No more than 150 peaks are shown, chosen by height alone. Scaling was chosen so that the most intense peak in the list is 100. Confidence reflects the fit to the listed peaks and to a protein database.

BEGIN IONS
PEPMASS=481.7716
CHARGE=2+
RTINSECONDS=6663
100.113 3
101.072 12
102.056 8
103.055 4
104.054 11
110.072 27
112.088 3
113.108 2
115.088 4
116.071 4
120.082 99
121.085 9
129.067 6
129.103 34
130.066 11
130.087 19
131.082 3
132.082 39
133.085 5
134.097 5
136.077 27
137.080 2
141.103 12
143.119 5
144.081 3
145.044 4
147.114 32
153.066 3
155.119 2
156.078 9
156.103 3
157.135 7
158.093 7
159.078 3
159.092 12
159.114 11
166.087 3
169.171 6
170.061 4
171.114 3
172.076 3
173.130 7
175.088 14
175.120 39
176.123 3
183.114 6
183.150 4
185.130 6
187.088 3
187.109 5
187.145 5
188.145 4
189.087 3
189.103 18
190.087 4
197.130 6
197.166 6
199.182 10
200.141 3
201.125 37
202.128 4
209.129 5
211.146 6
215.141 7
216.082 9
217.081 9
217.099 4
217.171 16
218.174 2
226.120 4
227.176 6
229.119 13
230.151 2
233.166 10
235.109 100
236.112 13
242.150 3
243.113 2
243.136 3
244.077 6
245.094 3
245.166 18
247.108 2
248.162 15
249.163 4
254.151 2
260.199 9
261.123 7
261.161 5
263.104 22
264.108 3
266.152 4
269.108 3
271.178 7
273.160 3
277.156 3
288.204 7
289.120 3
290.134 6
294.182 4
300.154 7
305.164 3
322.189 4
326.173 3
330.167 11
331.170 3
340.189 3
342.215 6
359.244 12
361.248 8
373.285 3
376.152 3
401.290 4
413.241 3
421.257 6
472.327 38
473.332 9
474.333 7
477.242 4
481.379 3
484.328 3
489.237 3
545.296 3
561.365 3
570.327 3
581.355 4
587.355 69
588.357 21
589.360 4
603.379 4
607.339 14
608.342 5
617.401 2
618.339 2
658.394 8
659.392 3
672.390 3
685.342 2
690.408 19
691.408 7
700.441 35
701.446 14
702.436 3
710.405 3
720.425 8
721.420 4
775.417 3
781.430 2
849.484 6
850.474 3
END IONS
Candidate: DFIDIAIR
Confidence: 99%
Mods: none
Chemical formula: C44H71N11O13
Theoretical neutral mass: 961.5233 Da
Explained intensity: 38%
Bond coverage: 6 of 7
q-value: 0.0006
Source protein: Small ribosomal subunit protein uS3 (RPS3, A0A1D8PSV5)
Organism: Candida albicans
Precursor neutral mass: 961.529 Da
Matched peaks:
* 175.120 = y1
* 288.204 = y2
* 359.244 = y3
* 472.327 = y4
* 587.355 = y5
* 294.182 = y5++
* 700.441 = y6
* 263.104 = b2
* 158.093 = y1-NH3
* 271.178 = y2-NH3
* 342.215 = y3-NH3
* 570.327 = y5-NH3
* 245.094 = b2-H2O
* 235.109 = a2
* 413.241 = int IDIA
* 112.088 = imm. R-NH3
* 120.082 = imm. F
* 121.085 = imm. F M+1
* 176.123 = y1 M+1
* 236.112 = a2 M+1
* 264.108 = b2 M+1
* 473.332 = y4 M+1
* 588.357 = y5 M+1
* 589.360 = y5 M+2
* 701.446 = y6 M+1

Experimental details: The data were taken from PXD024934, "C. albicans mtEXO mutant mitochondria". organism=Candida albicans. Recorded for this sample: material: isolated mitochondria; extract: FASP trypsin digest. enzyme=trypsin. The measurements used LTQ Orbitrap Elite as the mass spectrometer and HCD for fragmentation.